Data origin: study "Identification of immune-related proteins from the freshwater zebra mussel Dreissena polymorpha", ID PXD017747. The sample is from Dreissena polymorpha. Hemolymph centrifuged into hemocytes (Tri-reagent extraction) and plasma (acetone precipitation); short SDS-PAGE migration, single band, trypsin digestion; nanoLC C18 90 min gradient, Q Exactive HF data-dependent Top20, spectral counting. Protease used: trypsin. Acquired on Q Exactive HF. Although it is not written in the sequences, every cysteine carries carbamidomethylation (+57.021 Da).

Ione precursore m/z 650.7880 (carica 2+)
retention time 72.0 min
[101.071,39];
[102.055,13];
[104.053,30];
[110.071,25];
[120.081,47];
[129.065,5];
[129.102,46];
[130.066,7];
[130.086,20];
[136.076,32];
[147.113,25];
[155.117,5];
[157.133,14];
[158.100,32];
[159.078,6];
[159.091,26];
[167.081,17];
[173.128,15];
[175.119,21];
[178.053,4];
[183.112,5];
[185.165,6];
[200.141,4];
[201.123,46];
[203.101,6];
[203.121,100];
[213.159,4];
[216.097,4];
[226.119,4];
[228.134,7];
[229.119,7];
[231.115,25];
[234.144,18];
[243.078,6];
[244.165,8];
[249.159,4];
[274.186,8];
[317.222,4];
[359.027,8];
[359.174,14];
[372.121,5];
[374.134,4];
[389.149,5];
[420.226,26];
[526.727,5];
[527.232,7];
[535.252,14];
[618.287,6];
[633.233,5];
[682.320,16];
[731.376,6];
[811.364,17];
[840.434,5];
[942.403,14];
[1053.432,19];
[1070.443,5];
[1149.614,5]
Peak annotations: 101.071 -> imm(Q), 102.055 -> imm(E), 104.053 -> imm(M), 120.081 -> imm(F), 129.102 -> y1-H2O, 130.086 -> y1-NH3, 147.113 -> y1, 159.091 -> imm(W), 200.141 -> int. VQ-CO, 203.121 -> a2, 228.134 -> int. VQ, 231.115 -> b2, 234.144 -> y2, 359.174 -> b3, 389.149 -> int. QME, 420.226 -> y3, 526.727 -> y8-H2O++, 535.252 -> y4, 682.320 -> y5, 811.364 -> y6, 942.403 -> y7, 1053.432 -> y8-NH3, 1070.443 -> y8
Possible peptides:
#1 MVQMEFDWSK [99%]
Error: -1.0 ppm | Matched intensity: 61% | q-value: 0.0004 | Source protein: C1q domain-containing protein (DPMN_045756, A0A9D4D6K5) | Residues: 24-33 | Observed mass: 1299.561 Da | Residues whose order the peaks leave open: M1-V2